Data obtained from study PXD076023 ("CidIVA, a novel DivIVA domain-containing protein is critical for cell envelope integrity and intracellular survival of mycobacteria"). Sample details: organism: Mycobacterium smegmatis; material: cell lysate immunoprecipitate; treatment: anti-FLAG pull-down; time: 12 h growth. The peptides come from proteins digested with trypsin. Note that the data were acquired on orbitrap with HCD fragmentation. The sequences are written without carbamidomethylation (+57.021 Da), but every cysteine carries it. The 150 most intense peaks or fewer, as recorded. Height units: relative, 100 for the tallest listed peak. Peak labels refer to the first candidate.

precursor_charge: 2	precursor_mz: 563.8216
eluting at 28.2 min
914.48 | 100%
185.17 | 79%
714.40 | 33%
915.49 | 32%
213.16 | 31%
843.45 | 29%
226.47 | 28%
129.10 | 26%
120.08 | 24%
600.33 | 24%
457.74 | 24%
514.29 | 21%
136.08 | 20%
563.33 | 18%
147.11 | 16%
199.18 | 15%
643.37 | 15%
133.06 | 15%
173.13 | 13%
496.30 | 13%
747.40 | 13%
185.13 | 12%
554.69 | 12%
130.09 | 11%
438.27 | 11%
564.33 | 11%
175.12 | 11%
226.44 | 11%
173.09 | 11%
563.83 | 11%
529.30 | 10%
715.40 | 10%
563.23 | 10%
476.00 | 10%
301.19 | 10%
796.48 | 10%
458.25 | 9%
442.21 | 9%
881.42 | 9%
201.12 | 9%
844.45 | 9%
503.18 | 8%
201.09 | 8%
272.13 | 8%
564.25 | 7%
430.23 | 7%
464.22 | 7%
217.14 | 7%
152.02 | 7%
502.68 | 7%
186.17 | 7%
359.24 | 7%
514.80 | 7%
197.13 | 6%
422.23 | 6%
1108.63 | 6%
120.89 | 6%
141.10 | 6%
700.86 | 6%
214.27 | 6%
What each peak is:
| m/z | ion |
|---|---|
| 914.48 | y8 |
| 185.17 | a2 |
| 714.40 | y6 |
| 915.49 | y8 isotope |
| 213.16 | b2 |
| 843.45 | y7 |
| 120.08 | Imm-F |
| 457.74 | y8^2+ |
| 514.29 | y9^2+ |
| 643.37 | y5 |
| 496.30 | y4 |
| 185.13 | int. IA |
| 175.12 | y1 |
| 173.09 | int. AE-CO |
| 715.40 | y6 isotope |
| 458.25 | y8^2+ isotope |
| 844.45 | y7 isotope |
| 201.09 | int. AE |
| 272.13 | int. AEA |
| 186.17 | a2 isotope |
| 359.24 | y3 |
| 422.23 | y7^2+ |
Putative IDs:
1) VIAEAFHIAR (prob. 99%)
Modified residues: none | Monoisotopic mass: 1125.6295 Da | Error: -0.7 ppm | Bonds covered: 8 of 9 | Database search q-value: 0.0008 | Precursor neutral mass: 1125.629 Da | Order not fixed by the main ion series: I8-A9